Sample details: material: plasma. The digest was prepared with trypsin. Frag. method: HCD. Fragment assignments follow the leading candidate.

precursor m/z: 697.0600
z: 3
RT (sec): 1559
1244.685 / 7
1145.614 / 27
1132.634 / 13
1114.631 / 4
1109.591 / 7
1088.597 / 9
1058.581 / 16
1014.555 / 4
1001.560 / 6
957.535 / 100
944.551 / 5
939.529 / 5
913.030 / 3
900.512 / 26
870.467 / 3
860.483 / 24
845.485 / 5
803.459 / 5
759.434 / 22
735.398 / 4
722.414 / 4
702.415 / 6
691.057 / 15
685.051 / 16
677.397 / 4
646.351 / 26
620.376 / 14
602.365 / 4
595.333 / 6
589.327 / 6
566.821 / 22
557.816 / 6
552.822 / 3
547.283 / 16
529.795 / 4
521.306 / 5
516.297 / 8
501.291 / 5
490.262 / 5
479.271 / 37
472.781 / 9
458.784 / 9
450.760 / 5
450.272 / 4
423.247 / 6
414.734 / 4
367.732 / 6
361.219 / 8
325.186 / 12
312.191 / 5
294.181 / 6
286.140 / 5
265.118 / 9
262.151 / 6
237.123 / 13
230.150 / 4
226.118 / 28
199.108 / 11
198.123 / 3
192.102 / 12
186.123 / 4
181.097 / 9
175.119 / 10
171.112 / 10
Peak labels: 957.535 y8, 479.271 y8^2, 226.118 int(PQ), 1145.614 y10, 646.351 y5, 860.483 y7, 566.821 b10^2, 759.434 y6, 547.283 y4, 1058.581 y9, 691.057 p-H2O^3, 620.376 b5, 237.123 a2, 1132.634 b10, 325.186 int(VPQ), 199.108 int(TP), 171.112 int(TP-CO), 175.119 y1, 472.781 b8^2, 265.118 b2, 181.097 int(TP-H2O), 516.297 b9^2, 361.219 y3, 1244.685 y11, 294.181 int(PTL-H2O), 423.247 b7^2, 557.816 b10-H2O^2, 262.151 y2, 845.485 b7, 312.191 int(PTL), 939.529 y8-H2O, 286.140 int(VE(cam)), 521.306 b4, 944.551 b8, 1014.555 b9-NH3, 529.795 y9^2, 735.398 y13^2, 230.150 int(TK), 414.734 b7-NH3^2, 1114.631 b10-H2O, 722.414 b13^2, 602.365 b5-H2O, 913.030 y16^2, 198.123 int(PQ-CO)
Putative peptide: YTKKVPQVSTPTLVE(cam)VSR - more likely than not